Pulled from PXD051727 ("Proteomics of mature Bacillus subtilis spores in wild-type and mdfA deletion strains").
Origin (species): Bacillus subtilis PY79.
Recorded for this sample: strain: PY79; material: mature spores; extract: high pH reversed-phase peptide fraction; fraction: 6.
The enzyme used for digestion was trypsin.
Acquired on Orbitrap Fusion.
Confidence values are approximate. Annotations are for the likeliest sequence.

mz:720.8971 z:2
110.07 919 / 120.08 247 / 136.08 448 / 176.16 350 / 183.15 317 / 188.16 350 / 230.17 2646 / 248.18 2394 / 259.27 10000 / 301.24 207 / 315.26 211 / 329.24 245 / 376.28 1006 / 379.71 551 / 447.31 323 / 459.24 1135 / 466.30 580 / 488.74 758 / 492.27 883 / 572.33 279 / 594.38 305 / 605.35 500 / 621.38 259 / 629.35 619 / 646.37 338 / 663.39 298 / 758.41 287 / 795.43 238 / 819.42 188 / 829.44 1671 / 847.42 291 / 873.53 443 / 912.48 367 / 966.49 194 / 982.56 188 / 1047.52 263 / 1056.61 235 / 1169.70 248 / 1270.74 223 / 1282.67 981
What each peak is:
376.28 → y1 +K(tmt)
447.31 → y2 +A
594.38 → y3 +F
982.56 → y6 +LGW(diox)
459.24 → b3 +(tmt)-GGD
572.33 → b4 +L
629.35 → b5 +G
847.42 → b6 +W(diox)
795.43 → y4-NH3
1047.52 → b8-H2O
819.42 → a6
120.08 → immonium F
230.17 → cleaved tag
First choice: (tmt)-GGDLGW(diox)FAK(tmt)
Match probability: 90%
Cleavages seen: 6 of 8 | From protein: Foldase protein PrsA (prsA, P24327) | Position in protein: 179-187 | Organism: Bacillus subtilis